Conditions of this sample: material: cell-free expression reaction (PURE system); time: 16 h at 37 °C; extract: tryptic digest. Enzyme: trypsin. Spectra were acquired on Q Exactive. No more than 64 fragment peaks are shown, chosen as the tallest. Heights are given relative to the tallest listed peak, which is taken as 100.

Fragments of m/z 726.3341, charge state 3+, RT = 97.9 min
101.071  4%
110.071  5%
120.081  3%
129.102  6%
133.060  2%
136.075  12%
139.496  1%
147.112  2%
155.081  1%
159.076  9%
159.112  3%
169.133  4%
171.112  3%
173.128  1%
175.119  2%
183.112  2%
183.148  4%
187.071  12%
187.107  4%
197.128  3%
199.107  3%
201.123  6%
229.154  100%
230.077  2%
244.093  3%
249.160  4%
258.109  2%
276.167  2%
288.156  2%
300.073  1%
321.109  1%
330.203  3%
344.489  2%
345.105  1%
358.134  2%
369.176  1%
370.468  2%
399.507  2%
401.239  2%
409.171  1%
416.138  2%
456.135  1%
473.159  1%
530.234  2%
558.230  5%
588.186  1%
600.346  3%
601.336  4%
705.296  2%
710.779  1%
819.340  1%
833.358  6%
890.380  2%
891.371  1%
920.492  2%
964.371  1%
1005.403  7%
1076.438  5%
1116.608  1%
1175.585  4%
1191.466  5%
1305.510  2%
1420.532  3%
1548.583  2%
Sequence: DAAYHFQGDADNDQLSVTPL
Assignment confidence: 0.99
Mass error: +4.4 ppm
Intensity explained: 79%
Cleavages seen: 14 of 19
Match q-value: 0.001
Peptide ends: one end was not made by the enzyme
Residues whose order the peaks leave open: D1-A2, Y4-H5, L15-V17, P19-L20
Peak labels: y(2) at 229.154, y(3) at 330.203, b(2) at 187.071, b(3) at 258.109, b(5) at 558.230, b(6) at 705.296, b(7) at 833.358, b(8) at 890.380, b(9) at 1005.403, b(10) at 1076.438, b(11) at 1191.466, b(12) at 1305.510, b(13) at 1420.532, b(13)++ at 710.779, b(14) at 1548.583, a(2) at 159.076, a(5) at 530.234, SV-CO internal at 159.112, TP-CO internal at 171.112, LS-CO internal at 173.128, LS-H2O internal at 183.112, SV internal at 187.107, TP internal at 199.107, LS internal at 201.123, DN internal at 230.077, DQ internal at 244.093, SVT internal at 288.156, DND internal at 345.105, NDQ internal at 358.134, LSVT internal at 401.239, DADN internal at 416.138, DNDQ internal at 473.159, Q immonium at 101.071, H immonium at 110.071, F immonium at 120.081, Y immonium at 136.075